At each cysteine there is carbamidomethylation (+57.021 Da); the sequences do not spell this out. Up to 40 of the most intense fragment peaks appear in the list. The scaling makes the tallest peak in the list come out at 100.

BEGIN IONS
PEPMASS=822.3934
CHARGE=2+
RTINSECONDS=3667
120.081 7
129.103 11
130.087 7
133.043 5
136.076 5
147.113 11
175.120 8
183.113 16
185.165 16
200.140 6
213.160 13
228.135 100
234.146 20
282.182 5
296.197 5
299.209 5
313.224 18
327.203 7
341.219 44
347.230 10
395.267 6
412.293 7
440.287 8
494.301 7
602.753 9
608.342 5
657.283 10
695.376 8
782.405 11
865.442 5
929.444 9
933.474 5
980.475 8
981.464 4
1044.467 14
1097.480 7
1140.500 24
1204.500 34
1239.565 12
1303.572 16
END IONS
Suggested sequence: GAVLVCDM[Oxidation]SSNFLSK (very strong)
Mods: oxidation on M8; Mass error: +1.7 ppm; Matched intensity: 84%; Species: Homo sapiens; Observed mass: 1642.772 Da
Fragment assignments:
y(1) 147.113
y(2) 234.146
y(3) 347.230
y(4) 494.301
y(5) 608.342
y(6) 695.376
y(7) 782.405
y(8) 929.444
y(9) 1044.467
y(10) 1204.500
y(10)^2 602.753
y(11) 1303.572
b(3) 228.135
b(4) 341.219
b(5) 440.287
y(1)-H2O 129.103
y(1)-NH3 130.087
y(8)-CH4SO 865.442
y(9)-CH4SO 980.475
y(10)-CH4SO 1140.500
y(11)-CH4SO 1239.565
a(3) 200.140
a(4) 313.224
a(5) 412.293
internal VL-CO 185.165
internal VL 213.160
F immonium 120.081
C(cam) immonium 133.043

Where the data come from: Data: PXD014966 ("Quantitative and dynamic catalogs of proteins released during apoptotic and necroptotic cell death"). Taxon: Homo sapiens. Sample conditions: time: 1 h; method: label-free. Digestion of the proteins employed trypsin. Fragmented using HCD.